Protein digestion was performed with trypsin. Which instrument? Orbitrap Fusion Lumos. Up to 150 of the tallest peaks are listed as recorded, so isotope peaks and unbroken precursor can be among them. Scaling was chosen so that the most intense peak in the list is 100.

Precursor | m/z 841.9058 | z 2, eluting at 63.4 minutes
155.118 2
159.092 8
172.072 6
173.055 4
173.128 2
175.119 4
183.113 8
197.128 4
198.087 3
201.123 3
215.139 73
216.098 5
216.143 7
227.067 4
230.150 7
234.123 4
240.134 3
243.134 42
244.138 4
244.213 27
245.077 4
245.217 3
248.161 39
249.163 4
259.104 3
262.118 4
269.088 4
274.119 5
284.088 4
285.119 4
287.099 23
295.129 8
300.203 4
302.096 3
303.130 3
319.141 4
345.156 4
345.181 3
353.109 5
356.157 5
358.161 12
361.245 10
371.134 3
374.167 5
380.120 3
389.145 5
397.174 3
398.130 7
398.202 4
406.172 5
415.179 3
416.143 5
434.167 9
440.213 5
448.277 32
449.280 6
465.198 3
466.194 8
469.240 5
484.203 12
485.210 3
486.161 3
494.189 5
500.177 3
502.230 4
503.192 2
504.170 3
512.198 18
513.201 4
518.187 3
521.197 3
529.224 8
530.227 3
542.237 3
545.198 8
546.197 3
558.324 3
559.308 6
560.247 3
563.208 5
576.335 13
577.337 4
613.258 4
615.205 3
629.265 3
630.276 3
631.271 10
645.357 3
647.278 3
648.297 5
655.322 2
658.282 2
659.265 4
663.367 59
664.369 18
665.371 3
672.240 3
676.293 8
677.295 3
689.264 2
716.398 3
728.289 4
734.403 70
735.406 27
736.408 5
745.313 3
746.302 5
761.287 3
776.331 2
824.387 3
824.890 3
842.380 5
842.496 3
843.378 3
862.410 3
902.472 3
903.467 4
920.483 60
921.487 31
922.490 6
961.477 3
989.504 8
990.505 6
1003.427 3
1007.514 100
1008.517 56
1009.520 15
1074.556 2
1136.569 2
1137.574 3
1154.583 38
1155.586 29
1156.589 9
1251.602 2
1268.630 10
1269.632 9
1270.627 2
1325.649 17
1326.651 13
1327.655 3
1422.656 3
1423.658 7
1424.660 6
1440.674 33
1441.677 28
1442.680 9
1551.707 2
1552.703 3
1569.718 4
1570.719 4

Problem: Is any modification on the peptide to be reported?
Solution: The answer is yes: deamidation on N3.

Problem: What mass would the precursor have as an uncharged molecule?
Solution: Take the m/z, subtract 1.00728, multiply what remains by 2, and you get 1681.797 Da.

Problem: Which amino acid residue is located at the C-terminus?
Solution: The residue is lysine (K).

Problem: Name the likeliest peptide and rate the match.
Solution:
1) LEN[Deamidated]GNFSWASQSITK [high, 99%]

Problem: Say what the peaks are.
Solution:
y2	248.16
y3	361.25
y4	448.28
y5	576.34
y6	663.37
y7	734.40
y8	920.48
y9	1007.51
y10	1154.58
y11	1268.63
y12	1325.65
y13	1440.67
y14	1569.72
b2	243.13
b3	358.16
b4	415.18
b5	529.22
b6	676.29
y2-H2O	230.15
y5-H2O	558.32
y5-NH3	559.31
y6-H2O	645.36
y7-H2O	716.40
y8-H2O	902.47
y9-H2O	989.50
y10-H2O	1136.57
y11-NH3	1251.60
y13-H2O	1422.66
y13-NH3	1423.66
y14-H2O	1551.71
y14-NH3	1552.70
b4-H2O	397.17
b5-NH3	512.20
b6-H2O	658.28
b6-NH3	659.27
b7-H2O	745.31
b7-NH3	746.30
a2	215.14
a6	648.30
GN internal	172.07
N[Deamidated]G internal	173.06
SI-CO internal	173.13
SI-H2O internal	183.11
SQ-H2O internal	198.09
SI internal	201.12
SQ internal	216.10
EN[Deamidated]-H2O internal	227.07
NF-CO internal	234.12
EN[Deamidated] internal	245.08
NF internal	262.12
SW internal	274.12
EN[Deamidated]G-H2O internal	284.09
SQS-H2O internal	285.12
N[Deamidated]GN internal	287.10
EN[Deamidated]G internal	302.10
SQS internal	303.13
GNF internal	319.14
SWA internal	345.16
ASQS internal	374.17
GNFS internal	406.17
EN[Deamidated]GN internal	416.14
N[Deamidated]GNF internal	434.17
immonium W	159.09
a2 isotope	216.14
b2 isotope	244.14
y2 isotope	249.16
y4 isotope	449.28
b5-NH3 isotope	513.20
b5 isotope	530.23
y5 isotope	577.34
y6 isotope	664.37
y6 2nd isotope	665.37
b6 isotope	677.30
y7 isotope	735.41
y7 2nd isotope	736.41
y8 isotope	921.49
y8 2nd isotope	922.49
y9-H2O isotope	990.51
y9 isotope	1008.52
y9 2nd isotope	1009.52
y10-H2O isotope	1137.57
y10 isotope	1155.59
y10 2nd isotope	1156.59
y11 isotope	1269.63
y11 2nd isotope	1270.63
y12 isotope	1326.65
y12 2nd isotope	1327.66
y13-NH3 isotope	1424.66
y13 isotope	1441.68
y13 2nd isotope	1442.68
y14 isotope	1570.72